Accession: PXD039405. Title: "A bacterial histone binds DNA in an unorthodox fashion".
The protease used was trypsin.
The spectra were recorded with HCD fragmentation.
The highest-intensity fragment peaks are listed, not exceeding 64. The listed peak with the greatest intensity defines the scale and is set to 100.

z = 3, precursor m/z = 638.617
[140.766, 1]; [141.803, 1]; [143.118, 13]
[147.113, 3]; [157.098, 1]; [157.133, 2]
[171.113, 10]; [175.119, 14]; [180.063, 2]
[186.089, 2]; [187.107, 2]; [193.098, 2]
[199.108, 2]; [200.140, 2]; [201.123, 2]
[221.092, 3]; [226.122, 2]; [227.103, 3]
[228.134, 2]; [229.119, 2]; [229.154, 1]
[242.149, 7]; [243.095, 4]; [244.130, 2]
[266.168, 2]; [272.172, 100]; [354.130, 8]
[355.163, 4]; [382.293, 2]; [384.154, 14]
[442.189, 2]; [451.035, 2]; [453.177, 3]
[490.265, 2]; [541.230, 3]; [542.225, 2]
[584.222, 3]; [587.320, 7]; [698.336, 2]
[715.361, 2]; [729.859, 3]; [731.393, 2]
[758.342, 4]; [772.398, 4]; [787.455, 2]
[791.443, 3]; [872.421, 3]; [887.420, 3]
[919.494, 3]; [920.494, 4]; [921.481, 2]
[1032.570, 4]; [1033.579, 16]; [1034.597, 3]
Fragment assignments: 175.119 [y1 +R], 272.172 [y2 +P], 587.320 [y5 +SID], 715.361 [y6 +Q], 772.398 [y7 +G], 887.420 [y8 +D], 221.092 [b2 +YG], 384.154 [b3 +Y], 698.336 [y6-17], 584.222 [b5-18], 193.098 [a2], 186.089 [internal-GQ], 199.108 [internal-PE-28], 201.123 [internal-SI], 227.103 [internal-PE], 229.119 [internal-ID], 355.163 [internal-PEQ]
Interpretation: YGYMSPEQADGQSIDPR (prob. 0.99)
Mods: none; Monoisotopic mass: 1912.8261 Da; Intensity explained: 56%; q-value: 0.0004; Protein match: Protein kinase domain-containing protein (B9G79_03640, A0A1Z3N5I6); Observed mass: 1912.829 Da